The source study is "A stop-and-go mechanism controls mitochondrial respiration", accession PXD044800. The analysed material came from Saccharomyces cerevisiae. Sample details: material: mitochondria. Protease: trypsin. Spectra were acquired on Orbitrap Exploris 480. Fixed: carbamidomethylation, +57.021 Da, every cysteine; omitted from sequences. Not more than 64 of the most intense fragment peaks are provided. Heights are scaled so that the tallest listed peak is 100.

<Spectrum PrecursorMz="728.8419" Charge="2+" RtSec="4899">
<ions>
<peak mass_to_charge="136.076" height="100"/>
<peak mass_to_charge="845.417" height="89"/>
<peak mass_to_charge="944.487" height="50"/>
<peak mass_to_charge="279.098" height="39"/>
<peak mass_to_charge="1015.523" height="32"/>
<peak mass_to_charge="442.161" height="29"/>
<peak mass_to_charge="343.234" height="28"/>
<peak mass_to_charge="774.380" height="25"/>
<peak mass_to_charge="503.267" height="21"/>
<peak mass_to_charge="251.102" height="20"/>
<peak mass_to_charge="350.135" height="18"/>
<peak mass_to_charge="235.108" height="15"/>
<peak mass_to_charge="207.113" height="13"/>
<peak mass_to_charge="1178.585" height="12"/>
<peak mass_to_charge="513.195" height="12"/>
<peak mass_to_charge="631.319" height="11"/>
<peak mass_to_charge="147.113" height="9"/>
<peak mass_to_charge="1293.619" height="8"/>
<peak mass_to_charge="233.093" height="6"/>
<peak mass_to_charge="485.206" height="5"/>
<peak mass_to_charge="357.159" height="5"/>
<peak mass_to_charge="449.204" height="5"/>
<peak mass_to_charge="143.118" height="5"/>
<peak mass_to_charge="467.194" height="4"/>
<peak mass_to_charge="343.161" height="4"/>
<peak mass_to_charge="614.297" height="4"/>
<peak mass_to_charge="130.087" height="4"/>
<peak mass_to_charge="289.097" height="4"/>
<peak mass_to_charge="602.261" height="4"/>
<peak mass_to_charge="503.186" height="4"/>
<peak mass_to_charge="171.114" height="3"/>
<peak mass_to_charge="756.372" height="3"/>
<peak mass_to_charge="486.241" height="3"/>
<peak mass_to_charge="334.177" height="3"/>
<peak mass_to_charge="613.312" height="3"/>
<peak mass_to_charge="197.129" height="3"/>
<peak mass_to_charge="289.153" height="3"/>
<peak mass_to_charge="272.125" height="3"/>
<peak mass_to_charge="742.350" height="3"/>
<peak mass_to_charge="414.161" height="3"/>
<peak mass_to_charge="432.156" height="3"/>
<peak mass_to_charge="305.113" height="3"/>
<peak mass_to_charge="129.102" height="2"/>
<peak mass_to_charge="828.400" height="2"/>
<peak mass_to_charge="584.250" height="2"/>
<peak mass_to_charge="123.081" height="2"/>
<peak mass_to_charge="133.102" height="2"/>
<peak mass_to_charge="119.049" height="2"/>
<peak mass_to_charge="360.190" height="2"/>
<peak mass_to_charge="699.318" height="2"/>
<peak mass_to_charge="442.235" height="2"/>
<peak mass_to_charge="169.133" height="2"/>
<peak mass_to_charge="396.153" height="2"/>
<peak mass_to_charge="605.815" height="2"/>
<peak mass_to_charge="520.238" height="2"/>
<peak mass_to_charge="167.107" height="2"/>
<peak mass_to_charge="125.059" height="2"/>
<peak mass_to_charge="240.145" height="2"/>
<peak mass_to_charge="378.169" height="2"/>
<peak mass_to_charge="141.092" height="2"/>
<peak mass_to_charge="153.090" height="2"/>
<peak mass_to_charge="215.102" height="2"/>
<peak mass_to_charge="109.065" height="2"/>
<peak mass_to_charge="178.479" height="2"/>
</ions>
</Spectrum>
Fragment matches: {"y1 +K": 147.113, "y3 +PV": 343.234, "y4 +C": 503.267, "y5 +Q": 631.319, "y6 +E(+14.02)": 774.380, "y7 +A": 845.417, "y8 +V": 944.487, "y9 +A": 1015.523, "y10 +Y": 1178.585, "y11 +D": 1293.619, "b2 +YD": 279.098, "b3 +Y": 442.161, "b4 +A": 513.195, "y1-H2O": 129.102, "y1-NH3": 130.087, "y4-NH3": 486.241, "y5-NH3": 614.297, "y6-H2O": 756.372, "a2": 251.102, "a4": 485.206, "internal-AV-CO": 143.118, "internal-PV-CO": 169.133, "internal-AV": 171.114, "internal-PV": 197.129, "internal-YA-CO": 207.113, "internal-AE(+14.02)": 215.102, "internal-YA": 235.108, "internal-E(+14.02)Q": 272.125, "internal-QC": 289.097, "internal-YAV": 334.177, "internal-AE(+14.02)Q": 343.161, "internal-DYA": 350.135, "internal-CPV": 357.159, "internal-E(+14.02)QC": 432.156, "internal-DYAV": 449.204, "immonium Y": 136.076}
Shortlist:
  YDYAVAE(+14.02)QCPVK, 90%
Modified residues: methylation on E7
Molecular formula: C65H97N15O21S
Calculated mass: 1455.6704 Da
Matched intensity: 90%
Bond coverage: 10 of 11
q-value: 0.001
Organism: Saccharomyces cerevisiae
Observed mass: 1455.669 Da
Order taken from the database: P10-V11